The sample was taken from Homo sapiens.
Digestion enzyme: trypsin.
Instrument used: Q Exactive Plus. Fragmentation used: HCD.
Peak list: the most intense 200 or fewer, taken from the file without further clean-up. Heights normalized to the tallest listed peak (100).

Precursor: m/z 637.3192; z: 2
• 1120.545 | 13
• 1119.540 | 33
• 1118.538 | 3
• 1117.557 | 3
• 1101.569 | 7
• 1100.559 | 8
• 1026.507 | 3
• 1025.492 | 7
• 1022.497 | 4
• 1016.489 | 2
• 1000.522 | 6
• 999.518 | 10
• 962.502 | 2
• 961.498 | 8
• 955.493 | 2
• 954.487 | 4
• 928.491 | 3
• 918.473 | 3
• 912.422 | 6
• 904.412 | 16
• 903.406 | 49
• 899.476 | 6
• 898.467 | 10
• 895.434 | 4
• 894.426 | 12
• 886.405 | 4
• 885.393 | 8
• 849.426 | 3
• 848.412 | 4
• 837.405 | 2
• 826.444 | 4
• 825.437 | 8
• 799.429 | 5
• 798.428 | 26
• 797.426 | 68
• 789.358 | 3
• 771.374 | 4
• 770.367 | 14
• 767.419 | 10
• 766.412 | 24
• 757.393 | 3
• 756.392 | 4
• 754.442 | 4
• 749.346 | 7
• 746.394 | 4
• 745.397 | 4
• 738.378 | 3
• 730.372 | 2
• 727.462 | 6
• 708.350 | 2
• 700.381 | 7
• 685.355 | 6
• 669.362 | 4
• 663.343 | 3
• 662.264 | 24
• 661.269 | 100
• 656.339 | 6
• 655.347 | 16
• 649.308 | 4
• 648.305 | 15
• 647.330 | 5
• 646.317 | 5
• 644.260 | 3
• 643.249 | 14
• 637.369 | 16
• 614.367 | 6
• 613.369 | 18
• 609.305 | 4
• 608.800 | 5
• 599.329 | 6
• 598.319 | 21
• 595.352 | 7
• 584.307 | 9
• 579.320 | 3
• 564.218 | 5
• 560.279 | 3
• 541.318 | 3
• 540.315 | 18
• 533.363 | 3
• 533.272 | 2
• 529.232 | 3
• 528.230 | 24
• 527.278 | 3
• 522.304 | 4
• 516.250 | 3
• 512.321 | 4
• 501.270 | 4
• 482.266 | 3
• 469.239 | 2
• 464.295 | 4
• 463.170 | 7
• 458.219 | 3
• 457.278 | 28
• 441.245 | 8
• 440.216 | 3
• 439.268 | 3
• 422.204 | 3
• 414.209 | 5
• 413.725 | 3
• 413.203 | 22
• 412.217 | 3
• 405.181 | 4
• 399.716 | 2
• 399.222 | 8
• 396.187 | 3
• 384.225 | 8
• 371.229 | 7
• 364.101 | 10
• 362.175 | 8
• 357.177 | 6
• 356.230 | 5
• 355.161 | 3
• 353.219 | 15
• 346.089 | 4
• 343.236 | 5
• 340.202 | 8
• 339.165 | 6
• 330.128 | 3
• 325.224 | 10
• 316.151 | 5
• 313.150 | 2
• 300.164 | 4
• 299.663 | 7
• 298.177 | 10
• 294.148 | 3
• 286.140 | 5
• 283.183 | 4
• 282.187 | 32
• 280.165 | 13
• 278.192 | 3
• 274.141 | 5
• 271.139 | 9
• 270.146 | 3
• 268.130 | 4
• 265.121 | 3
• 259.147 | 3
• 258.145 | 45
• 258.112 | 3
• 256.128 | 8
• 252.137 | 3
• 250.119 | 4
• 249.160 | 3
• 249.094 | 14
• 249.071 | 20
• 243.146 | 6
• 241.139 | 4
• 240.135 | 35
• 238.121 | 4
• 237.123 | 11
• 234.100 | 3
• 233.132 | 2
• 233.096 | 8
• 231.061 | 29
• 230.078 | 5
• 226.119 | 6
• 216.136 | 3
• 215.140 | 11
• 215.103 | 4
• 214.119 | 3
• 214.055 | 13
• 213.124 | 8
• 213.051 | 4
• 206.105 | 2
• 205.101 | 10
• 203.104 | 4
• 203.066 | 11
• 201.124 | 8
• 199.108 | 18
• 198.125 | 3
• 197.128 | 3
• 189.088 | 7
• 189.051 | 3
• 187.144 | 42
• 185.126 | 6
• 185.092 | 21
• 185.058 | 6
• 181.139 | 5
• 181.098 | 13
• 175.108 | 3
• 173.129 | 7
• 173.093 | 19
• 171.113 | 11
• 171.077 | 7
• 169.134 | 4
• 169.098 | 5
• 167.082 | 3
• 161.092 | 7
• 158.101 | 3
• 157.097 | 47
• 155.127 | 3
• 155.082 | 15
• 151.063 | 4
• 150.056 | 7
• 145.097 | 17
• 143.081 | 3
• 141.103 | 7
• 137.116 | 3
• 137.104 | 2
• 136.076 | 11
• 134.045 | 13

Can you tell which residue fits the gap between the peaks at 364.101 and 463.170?
The observed gap, 99.069, agrees with the residue mass of valine (V), 99.068.

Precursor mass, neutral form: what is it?
1272.624 Da, which is the difference m/z − 1.00728 multiplied by 2.

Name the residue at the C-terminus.
D, that is, aspartate.

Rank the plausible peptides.
GVTIK[GG]PTVDDD, 99%

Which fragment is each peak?
y1 134.045; b2 157.097; b2 iso1 158.101; y2-H2O 231.061; b3-H2O 240.135; b3-H2O iso1 241.139; y2 249.071; b3 258.145; b3 iso1 259.147; int. PTV-H2O 280.165; int. PTV 298.177; int. TVD 316.151; int. VDD 330.128; a4 343.236; y3-H2O 346.089; b4-H2O 353.219; y3 364.101; b4 371.229; int. PTVD 413.203; int. PTVD iso1 414.209; int. TIK[GG]-H2O 439.268; int. K[GG]PT 441.245; int. TIK[GG] 457.278; y4 463.170; int. PTVDD 528.230; int. PTVDD iso1 529.232; int. K[GG]PTV 540.315; int. K[GG]PTV iso1 541.318; y5 564.218; b5-H2O 595.352; b5 613.369; b5 iso1 614.367; y6 661.269; y7-H2O 885.393; y7 903.406; y7 iso1 904.412; y8 1016.489

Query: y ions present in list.
y1, y2, y3, y4, y5, y6, y7 and y8.

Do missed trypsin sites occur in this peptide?
Missed sites: 0.